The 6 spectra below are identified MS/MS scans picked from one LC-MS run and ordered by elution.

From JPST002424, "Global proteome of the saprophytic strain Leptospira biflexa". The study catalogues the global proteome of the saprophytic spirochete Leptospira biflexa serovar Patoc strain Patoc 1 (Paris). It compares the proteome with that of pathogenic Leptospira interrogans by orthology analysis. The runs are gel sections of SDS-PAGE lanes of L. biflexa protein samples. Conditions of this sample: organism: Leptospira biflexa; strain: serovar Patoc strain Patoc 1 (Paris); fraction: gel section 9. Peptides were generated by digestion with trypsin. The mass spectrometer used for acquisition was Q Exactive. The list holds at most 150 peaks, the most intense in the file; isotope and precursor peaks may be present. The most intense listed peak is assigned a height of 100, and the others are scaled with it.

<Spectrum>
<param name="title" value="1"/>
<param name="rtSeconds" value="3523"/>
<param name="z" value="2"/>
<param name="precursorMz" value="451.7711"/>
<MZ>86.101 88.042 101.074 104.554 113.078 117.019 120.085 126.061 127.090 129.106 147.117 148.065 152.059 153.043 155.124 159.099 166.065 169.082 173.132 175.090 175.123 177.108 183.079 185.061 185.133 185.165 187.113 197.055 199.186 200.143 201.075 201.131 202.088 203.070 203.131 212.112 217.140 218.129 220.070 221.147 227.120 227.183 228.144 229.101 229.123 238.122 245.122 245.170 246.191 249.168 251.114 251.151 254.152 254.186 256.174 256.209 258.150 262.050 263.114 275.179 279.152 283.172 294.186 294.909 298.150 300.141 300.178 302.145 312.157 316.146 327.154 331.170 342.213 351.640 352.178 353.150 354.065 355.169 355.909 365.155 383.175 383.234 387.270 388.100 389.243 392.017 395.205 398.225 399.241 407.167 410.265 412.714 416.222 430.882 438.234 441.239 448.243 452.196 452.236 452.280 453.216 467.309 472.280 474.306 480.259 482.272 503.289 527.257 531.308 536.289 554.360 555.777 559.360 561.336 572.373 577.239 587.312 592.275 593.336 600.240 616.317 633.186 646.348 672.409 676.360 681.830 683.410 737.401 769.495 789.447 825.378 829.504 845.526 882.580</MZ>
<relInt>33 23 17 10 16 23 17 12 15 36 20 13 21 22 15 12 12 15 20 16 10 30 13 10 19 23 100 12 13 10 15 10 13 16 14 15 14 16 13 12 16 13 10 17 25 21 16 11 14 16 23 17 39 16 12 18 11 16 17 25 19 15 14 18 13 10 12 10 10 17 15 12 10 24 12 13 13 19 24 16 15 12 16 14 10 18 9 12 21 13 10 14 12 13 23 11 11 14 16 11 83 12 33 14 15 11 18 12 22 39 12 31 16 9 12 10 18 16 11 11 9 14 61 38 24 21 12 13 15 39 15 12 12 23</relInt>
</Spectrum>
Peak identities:
- y1 +K, 147.117
- y2 +V, 246.191
- y4 +SD, 448.243
- y5 +L, 561.336
- y6 +D, 676.360
- y7 +L, 789.447
- b2 +IL, 227.183
- b3 +D, 342.213
- y1-H2O, 129.106
- a2, 199.186
- immonium L/I, 86.101
- immonium D, 88.042
ID: ILDLSDVK - strong, 90%

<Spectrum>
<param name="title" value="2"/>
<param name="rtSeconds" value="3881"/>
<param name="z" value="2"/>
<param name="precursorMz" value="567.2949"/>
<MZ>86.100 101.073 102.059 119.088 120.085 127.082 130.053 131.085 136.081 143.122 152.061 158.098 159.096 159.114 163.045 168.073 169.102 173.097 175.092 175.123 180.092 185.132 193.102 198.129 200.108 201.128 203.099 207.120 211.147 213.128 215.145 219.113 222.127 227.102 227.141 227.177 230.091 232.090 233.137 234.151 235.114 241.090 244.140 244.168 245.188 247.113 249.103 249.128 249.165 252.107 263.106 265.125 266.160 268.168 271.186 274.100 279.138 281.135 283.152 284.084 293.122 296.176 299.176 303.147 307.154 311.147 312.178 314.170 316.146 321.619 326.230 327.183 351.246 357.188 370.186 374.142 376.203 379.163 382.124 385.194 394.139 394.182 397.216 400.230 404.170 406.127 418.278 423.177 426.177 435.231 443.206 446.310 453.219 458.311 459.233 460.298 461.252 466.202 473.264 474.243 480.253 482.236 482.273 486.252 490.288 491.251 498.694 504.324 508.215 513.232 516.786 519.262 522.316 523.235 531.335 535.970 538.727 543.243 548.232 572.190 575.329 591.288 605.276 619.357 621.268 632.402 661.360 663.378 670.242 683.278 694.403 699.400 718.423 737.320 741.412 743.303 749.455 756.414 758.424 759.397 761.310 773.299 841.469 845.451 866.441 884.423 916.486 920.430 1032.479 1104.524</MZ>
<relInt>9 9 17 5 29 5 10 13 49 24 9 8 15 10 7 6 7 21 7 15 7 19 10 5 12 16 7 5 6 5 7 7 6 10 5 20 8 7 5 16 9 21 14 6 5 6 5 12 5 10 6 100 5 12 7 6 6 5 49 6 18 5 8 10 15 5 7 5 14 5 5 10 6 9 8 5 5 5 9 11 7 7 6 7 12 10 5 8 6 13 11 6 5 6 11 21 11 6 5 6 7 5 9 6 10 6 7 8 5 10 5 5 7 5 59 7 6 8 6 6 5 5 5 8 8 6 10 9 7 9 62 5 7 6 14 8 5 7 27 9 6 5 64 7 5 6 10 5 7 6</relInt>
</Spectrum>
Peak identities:
- y1 +R, 175.123
- y4 +ATL, 460.298
- y5 +A, 531.335
- y6 +Y, 694.403
- y7 +F, 841.469
- b2 +EY, 293.122
- y1-NH3, 158.098
- y2-NH3, 271.186
- a1, 102.059
- a2, 265.125
- internal FYAA, 453.219
- immonium L/I, 86.100
- immonium F, 120.085
- immonium Y, 136.081
ID: EYFYAATLR - very strong, 99%

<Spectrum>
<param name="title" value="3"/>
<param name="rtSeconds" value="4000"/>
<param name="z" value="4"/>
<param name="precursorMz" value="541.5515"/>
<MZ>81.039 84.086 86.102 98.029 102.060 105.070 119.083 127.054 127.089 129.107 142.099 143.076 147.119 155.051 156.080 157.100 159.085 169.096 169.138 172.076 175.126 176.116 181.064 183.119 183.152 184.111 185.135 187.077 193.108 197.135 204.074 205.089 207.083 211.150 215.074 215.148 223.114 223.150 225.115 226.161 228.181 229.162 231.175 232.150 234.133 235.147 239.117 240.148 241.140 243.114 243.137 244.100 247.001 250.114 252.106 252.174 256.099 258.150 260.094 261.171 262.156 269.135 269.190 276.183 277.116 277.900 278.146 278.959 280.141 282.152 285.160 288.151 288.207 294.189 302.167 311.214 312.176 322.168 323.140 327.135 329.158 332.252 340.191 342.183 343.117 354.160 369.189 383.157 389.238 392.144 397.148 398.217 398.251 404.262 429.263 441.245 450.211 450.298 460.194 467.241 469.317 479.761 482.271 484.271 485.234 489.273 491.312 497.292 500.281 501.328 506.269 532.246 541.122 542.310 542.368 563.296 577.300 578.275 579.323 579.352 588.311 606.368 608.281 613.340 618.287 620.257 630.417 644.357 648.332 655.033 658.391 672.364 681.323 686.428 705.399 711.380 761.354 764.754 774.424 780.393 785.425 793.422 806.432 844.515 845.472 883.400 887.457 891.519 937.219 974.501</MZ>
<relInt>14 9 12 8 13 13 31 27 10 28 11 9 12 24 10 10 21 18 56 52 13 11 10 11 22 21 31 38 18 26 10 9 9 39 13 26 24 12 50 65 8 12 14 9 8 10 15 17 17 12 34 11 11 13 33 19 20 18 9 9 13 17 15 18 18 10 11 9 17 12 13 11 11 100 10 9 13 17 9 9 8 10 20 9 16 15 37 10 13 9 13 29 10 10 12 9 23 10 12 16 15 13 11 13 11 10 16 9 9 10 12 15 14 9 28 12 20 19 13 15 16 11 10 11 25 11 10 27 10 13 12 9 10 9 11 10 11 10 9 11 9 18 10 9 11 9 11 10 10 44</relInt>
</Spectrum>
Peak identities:
- y1 +K, 147.119
- y2 +F, 294.189
- y4 +PD, 506.269
- y5 +A, 577.300
- y6 +K, 705.399
- y9 +PGD, 974.501
- y15(2+), 793.422
- b2 +GN, 172.076
- b3 +P, 269.135
- b14(2+), 672.364
- y5-H2O(2+), 280.141
- b2-NH3, 155.051
- b3-NH3, 252.106
- b16-NH3(2+), 785.425
- a3, 241.140
ID: GNPVPLEGSIPKPGDKAPDFK - strong, 90%

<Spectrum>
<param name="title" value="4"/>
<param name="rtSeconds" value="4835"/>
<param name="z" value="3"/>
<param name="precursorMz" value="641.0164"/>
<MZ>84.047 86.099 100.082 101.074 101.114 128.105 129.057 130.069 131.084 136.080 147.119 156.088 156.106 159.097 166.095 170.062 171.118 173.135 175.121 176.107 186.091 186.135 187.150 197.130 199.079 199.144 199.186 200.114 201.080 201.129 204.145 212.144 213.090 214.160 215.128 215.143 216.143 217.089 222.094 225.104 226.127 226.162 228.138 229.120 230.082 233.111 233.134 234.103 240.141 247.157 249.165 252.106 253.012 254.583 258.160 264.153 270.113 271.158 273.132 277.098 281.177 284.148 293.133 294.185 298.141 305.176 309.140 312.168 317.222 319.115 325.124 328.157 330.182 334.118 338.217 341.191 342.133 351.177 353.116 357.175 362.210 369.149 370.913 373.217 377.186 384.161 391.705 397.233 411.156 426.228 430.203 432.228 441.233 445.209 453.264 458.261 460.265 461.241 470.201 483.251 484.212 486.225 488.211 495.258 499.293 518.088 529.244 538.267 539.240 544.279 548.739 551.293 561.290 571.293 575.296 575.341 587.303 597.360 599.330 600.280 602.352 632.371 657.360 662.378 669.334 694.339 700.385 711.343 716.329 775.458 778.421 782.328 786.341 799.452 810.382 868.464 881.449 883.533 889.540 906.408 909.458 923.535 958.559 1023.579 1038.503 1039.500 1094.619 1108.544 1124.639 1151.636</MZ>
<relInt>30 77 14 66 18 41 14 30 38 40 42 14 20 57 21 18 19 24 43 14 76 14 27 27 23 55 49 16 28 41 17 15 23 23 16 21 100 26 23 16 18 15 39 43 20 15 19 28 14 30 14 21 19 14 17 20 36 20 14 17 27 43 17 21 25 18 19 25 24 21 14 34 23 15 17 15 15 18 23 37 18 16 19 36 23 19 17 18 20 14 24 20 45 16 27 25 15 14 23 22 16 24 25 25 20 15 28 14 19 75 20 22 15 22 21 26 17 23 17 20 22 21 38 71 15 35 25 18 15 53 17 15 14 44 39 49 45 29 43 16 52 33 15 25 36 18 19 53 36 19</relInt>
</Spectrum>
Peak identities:
- y1 +K, 147.119
- y3 +PE, 373.217
- y5 +GN, 544.279
- y6 +I, 657.360
- y8 +LL, 883.533
- b3 +YYR, 483.251
- b6 +PTE, 810.382
- b7 +V, 909.458
- b8 +E, 1038.503
- y2-NH3(2+), 130.069
- y10-NH3, 1094.619
- y12-H2O(2+), 662.378
- b3-H2O(2+), 233.111
- a1, 136.080
- immonium E-H2O, 84.047
- immonium L/I, 86.099
- b8 isotope, 1039.500
ID: YYRPTEVELLIGNPEK - strong, 90%

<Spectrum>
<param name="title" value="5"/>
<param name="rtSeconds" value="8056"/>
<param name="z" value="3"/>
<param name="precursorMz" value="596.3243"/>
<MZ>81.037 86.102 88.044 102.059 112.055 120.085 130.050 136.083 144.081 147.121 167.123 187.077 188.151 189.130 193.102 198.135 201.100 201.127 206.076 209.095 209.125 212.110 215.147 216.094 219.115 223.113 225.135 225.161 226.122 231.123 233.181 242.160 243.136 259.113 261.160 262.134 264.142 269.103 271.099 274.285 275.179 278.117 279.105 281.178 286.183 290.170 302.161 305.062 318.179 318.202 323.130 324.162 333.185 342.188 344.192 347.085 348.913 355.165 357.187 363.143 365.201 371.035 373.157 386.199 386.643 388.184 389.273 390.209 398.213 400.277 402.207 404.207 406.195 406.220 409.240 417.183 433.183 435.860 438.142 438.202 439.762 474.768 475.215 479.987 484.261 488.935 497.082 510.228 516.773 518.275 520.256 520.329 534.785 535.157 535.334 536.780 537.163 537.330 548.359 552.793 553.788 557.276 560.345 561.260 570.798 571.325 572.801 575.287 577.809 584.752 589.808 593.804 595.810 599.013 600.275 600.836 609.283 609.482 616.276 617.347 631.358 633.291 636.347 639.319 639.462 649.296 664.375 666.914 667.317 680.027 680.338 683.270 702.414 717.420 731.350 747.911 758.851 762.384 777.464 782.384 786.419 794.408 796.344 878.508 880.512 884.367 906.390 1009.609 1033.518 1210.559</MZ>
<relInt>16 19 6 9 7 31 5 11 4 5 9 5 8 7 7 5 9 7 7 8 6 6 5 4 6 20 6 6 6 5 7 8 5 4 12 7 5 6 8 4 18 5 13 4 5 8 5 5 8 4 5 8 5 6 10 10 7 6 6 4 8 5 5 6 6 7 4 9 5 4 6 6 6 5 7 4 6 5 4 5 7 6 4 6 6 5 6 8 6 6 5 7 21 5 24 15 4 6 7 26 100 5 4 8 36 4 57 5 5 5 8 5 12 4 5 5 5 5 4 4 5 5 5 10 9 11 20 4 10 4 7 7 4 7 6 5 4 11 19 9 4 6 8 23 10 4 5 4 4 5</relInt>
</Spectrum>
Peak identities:
- y2 +QK, 275.179
- y4 +FL, 535.334
- y5 +E, 664.375
- y6 +L, 777.464
- y7 +T, 878.508
- y7(2+), 439.762
- b3 +FGI, 318.179
- b6 +YDA, 667.317
- b7 +E, 796.344
- b6-H2O, 649.296
- a1, 120.085
- a6, 639.319
- immonium E, 102.059
ID: FGIYDAELTLEFLQK - very strong, 99%

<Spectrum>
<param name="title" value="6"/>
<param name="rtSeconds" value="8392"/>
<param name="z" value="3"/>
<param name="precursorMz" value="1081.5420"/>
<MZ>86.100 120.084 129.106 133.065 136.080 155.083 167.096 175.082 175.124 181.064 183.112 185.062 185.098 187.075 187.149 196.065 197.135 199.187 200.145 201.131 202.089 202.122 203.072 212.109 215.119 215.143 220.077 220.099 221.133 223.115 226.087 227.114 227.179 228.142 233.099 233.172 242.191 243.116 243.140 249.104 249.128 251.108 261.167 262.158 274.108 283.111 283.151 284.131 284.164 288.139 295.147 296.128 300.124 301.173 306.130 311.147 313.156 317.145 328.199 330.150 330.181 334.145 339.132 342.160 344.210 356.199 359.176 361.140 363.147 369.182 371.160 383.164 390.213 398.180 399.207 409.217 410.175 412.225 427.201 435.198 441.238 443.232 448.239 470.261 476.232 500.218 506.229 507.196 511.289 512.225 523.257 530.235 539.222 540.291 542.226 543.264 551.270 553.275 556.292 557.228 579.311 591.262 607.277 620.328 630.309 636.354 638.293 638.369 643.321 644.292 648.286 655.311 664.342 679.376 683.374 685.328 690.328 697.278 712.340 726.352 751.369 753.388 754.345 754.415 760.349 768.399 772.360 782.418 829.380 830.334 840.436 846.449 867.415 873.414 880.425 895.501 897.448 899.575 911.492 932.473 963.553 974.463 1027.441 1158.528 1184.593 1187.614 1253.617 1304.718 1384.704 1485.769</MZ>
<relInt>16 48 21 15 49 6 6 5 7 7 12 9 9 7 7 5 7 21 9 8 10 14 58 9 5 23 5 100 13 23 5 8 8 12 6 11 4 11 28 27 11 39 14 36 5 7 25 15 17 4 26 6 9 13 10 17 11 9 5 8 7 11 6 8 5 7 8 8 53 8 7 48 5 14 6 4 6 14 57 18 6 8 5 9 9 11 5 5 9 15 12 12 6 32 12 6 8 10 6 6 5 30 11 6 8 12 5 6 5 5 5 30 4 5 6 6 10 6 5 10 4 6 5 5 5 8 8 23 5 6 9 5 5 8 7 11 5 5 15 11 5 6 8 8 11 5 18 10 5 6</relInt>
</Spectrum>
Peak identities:
- y1 +N, 133.065
- y2 +S, 220.099
- y3 +Y, 383.164
- y4 +F, 530.235
- y5 +I, 643.321
- y6 +E, 772.360
- b2 +II, 227.179
- b9, 911.492
- b12 +SGE, 1184.593
- b14 +SL, 1384.704
- b15 +T, 1485.769
- y2-H2O, 202.089
- y2-NH3, 203.072
- y4-H2O, 512.225
- y6-H2O, 754.345
- y7-H2O, 867.415
- b8-NH3(2+), 390.213
- b13-H2O, 1253.617
- a2, 199.187
- internal GTD, 274.108
- internal GPE, 284.131
- internal PSQ-H2O, 295.147
- internal DPS, 300.124
- internal PSQ, 313.156
- internal SQN, 330.150
- internal FAD, 334.145
- internal QNL, 356.199
- internal GTDS, 361.140
- internal ADPS, 371.160
- internal FYS, 398.180
- internal KGPE, 412.225
- internal PSQN, 427.201
- internal TFAD, 435.198
- internal SQNL, 443.232
- internal PSQNL, 540.291
- internal EIFY, 553.275
- immonium L/I, 86.100
- immonium F, 120.084
- immonium Y, 136.080
ID: IIKGPEGTDSGESLTFADPSQNLIEIFYSN - strong, 90%